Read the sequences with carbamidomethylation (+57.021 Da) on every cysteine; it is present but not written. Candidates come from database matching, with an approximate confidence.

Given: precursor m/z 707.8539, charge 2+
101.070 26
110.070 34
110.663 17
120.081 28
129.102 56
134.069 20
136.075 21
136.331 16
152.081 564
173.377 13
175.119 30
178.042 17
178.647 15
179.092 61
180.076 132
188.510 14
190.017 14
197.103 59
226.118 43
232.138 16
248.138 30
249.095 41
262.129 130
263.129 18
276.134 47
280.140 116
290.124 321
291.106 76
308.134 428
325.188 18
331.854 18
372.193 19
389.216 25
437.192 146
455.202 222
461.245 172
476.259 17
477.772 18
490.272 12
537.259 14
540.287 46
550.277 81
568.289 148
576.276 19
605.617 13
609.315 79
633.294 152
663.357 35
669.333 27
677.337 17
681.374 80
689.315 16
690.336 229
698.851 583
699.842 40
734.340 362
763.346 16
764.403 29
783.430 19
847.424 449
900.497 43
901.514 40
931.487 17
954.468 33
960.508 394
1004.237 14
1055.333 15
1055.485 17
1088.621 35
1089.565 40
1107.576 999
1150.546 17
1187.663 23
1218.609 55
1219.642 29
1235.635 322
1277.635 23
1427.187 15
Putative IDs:
- [Acetyl]-HQFLLTGDTQGR [99%]
Modified residues: acetylation on the N-terminus; Mass error: -4.8 ppm; Matched intensity: 82%; Source protein: Alpha-1B-glycoprotein (A1BG, P04217); Precursor neutral mass: 1413.693 Da
Interpreted peaks: immonium Q (101.070) | immonium H (110.070) | immonium F (120.081) | a1 (152.081) | y1 (175.119) | b1 (180.076) | y2 (232.138) | internal QF-CO (248.138) | internal QF (276.134) | a2 (280.140) | b2-H2O (290.124) | b2-NH3 (291.106) | b2 (308.134) | internal QFL (389.216) | b3-H2O (437.192) | b3 (455.202) | y4 (461.245) | b4-H2O (550.277) | b4 (568.289) | y5 (576.276) | y11-H2O(2+) (609.315) | y6 (633.294) | b5-H2O (663.357) | b5 (681.374) | precursor-H2O(2+) (698.851) | y7 (734.340) | b6-H2O (764.403) | y8 (847.424) | b8 (954.468) | y9 (960.508) | y10-H2O (1089.565) | y10 (1107.576) | y11-NH3 (1218.609) | y11 (1235.635)

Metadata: Organism(s): Homo sapiens. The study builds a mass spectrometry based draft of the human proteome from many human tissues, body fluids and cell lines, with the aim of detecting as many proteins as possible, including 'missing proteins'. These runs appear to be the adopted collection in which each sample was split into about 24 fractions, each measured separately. Digestion was done with trypsin. Fragmentation: HCD.